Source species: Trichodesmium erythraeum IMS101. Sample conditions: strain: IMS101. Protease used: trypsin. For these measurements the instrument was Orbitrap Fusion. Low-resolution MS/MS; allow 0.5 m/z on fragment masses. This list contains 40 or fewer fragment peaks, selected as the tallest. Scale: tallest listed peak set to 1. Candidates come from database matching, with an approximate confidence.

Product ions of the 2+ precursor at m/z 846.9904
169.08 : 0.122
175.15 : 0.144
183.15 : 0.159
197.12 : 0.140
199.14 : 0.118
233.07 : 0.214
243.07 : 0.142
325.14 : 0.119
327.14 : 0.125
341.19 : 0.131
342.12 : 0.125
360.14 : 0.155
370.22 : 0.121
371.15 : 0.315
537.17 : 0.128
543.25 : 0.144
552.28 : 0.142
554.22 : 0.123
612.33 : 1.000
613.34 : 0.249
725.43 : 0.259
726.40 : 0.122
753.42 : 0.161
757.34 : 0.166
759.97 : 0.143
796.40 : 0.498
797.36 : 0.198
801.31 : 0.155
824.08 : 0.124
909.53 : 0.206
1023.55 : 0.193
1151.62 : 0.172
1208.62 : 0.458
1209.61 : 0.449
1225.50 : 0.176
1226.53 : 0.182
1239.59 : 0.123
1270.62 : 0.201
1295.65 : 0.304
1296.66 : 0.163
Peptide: VGLGAGSQNLAIPNILR [0.99]
Mods: none | Precursor error: -1.2 ppm | Source protein: Putative nickel insertion protein (Tery_0652, Q118I3) | Residues: 252-268 | Order not shown by the fragments: V1-G4, G6-S7, P13-L16
Explained peaks:
ion	m/z
y(1)+	175.15
y(5)+	612.33
y(6)+	725.43
y(7)+	796.40
y(8)+	909.53
y(9)+	1023.55
y(10)+	1151.62
y(12)+	1295.65
b(4)+	327.14
a(5)+	370.22
y(5)+ isotope	613.34
y(6)+ isotope	726.40
y(7)+ isotope	797.36
y(12)+ isotope	1296.66